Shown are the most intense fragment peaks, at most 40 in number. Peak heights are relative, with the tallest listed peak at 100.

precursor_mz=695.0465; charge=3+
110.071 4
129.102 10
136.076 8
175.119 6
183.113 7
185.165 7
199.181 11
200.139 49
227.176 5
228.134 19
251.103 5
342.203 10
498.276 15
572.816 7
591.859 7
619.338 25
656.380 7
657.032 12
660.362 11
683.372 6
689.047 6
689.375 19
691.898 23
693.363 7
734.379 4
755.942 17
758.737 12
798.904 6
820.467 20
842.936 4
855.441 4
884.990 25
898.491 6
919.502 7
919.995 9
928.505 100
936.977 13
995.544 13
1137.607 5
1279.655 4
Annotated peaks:
  175.119 y(1)
  199.181 internal-LL-CO
  200.139 a(2)
  227.176 internal-LL
  228.134 b(2)
  591.859 y(10)^2
  619.338 y(16)^3
  656.380 y(11)^2
  657.032 y(17)^3
  689.047 p-H2O^3
  689.375 p-NH3^3
  691.898 y(12)^2
  755.942 y(13)^2
  820.467 y(14)^2
  884.990 y(15)^2
  919.502 b(16)^2
  919.995 y(16)-NH3^2
  928.505 y(16)^2
Candidate sequences:
1. NLSEEKAELLRQAIQNAR, 99%
PTMs: none
Error: -0.2 ppm
Bond coverage: 10 of 17
Order not shown by the fragments: L9-N16

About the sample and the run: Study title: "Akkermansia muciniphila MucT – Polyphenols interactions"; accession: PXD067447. The origin of the sample is Akkermansia muciniphila ATCC BAA-835. Sample conditions: strain: MucT (ATCC BAA-835); material: cells; medium: basal medium; treatment: vehicle control; time: 12 h. Peptides were generated by digestion with trypsin. Which instrument and fragmentation? Orbitrap Exploris 480 and HCD.